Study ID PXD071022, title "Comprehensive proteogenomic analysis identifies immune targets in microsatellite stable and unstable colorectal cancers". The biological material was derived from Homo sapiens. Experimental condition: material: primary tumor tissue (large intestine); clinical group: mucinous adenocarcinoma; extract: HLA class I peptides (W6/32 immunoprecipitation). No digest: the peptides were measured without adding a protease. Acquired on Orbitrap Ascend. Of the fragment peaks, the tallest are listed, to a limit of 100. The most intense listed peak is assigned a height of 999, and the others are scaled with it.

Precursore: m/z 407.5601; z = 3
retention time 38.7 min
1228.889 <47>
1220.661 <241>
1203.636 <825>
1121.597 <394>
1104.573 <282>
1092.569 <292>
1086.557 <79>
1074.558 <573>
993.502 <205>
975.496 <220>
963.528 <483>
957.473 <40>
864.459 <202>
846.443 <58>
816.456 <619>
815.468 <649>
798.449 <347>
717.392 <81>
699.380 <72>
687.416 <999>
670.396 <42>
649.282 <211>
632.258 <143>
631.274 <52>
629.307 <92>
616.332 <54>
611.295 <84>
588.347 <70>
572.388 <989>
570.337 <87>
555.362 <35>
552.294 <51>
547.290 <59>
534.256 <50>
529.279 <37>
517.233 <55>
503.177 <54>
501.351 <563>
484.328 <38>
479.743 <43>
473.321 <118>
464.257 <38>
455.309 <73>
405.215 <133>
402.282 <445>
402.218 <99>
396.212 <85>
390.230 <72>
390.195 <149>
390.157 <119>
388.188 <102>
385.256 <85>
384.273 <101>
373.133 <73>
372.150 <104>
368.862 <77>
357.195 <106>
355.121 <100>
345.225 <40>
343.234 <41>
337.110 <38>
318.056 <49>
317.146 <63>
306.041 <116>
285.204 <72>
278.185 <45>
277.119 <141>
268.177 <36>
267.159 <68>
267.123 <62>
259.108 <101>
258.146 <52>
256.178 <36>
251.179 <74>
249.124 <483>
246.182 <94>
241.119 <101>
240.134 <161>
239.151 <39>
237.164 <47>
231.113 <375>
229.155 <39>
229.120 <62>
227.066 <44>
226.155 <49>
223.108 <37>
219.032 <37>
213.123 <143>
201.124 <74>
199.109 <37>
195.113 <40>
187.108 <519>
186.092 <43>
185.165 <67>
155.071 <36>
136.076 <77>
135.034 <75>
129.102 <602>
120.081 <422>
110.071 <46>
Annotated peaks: [(246.182, "y(2)"), (402.282, "y(3)"), (501.351, "y(4)"), (251.179, "y(4)++"), (572.388, "y(5)"), (687.416, "y(6)"), (816.456, "y(7)"), (963.528, "y(8)"), (1092.569, "y(9)"), (258.146, "b(2)"), (405.215, "b(3)"), (534.256, "b(4)"), (649.282, "b(5)"), (975.496, "b(8)"), (552.294, "b(9)++"), (229.155, "y(2)-NH3"), (384.273, "y(3)-H2O"), (385.256, "y(3)-NH3"), (484.328, "y(4)-NH3"), (555.362, "y(5)-NH3"), (278.185, "y(5)-NH3++"), (798.449, "y(7)-H2O"), (1074.558, "y(9)-H2O"), (240.134, "b(2)-H2O"), (241.119, "b(2)-NH3"), (388.188, "b(3)-NH3"), (517.233, "b(4)-NH3"), (631.274, "b(5)-H2O"), (632.258, "b(5)-NH3"), (957.473, "b(8)-H2O"), (1086.557, "b(9)-NH3"), (1220.661, "parent"), (249.124, "EF-CO internal"), (256.178, "VR internal"), (259.108, "EF-H2O internal"), (277.119, "EF internal"), (285.204, "RK internal"), (455.309, "AVRK internal"), (120.081, "immonium F")]
Peptide call: KEFEDAVRKV
Assignment confidence: very high
Monoisotopic mass: 1219.6561 Da
Share of listed intensity explained: 54%
Backbone bonds with an ion: 9 of 9
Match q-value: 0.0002
Protein: ER degradation-enhancing alpha-mannosidase-like protein 3 (EDEM3, Q9BZQ6)
Location: 121-130
Species: Homo sapiens
Precursor neutral mass: 1219.658 Da